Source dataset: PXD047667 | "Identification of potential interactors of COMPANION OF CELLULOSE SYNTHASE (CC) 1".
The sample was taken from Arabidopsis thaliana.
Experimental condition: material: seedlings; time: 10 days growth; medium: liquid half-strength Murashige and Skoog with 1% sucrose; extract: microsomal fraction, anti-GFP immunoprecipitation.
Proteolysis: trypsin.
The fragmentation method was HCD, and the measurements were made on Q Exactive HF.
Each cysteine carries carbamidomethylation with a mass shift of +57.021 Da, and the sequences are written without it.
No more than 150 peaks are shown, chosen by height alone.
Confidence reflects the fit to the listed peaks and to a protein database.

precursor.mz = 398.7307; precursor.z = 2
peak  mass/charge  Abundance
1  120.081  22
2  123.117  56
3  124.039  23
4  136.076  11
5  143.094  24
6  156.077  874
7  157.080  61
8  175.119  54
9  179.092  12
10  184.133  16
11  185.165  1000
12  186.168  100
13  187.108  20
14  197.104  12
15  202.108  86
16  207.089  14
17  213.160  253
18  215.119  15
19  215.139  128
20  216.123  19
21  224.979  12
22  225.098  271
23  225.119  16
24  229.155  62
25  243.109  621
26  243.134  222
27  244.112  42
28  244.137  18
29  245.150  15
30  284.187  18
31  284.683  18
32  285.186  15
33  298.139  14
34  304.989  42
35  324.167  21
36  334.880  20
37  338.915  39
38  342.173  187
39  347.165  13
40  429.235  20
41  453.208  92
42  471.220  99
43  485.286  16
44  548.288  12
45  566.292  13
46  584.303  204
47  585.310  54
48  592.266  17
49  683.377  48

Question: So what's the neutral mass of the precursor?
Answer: The m/z less the proton mass (1.00728), all multiplied by 2, is 795.447 Da.

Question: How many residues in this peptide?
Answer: Peptide length = 7 residues.

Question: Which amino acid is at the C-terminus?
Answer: The residue is histidine (H).

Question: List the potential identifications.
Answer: {"LVLEVSH": "99%"}

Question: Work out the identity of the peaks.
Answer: 156.08 -> y1 | 243.11 -> y2 | 471.22 -> y4 | 584.30 -> y5 | 683.38 -> y6 | 213.16 -> b2 | 225.10 -> y2-H2O | 324.17 -> y3-H2O | 453.21 -> y4-H2O | 566.29 -> y5-H2O | 185.17 -> a2 | 187.11 -> internal VS | 215.14 -> internal LE-CO | 243.13 -> internal LE | 429.24 -> internal LEVS | 157.08 -> y1 isotope | 186.17 -> a2 isotope | 244.11 -> y2 isotope | 244.14 -> internal LE isotope | 585.31 -> y5 isotope

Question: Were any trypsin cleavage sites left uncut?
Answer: None.

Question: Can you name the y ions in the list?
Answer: y1, y2, y4, y5 and y6.

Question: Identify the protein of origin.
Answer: ATP synthase subunit beta-1, mitochondrial (At5g08670, P83483), residues 120 to 126; number of other genes with the same peptide: 7.

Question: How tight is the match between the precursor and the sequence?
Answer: Referenced to the computed m/z of 398.7318, the error is -2.8 ppm.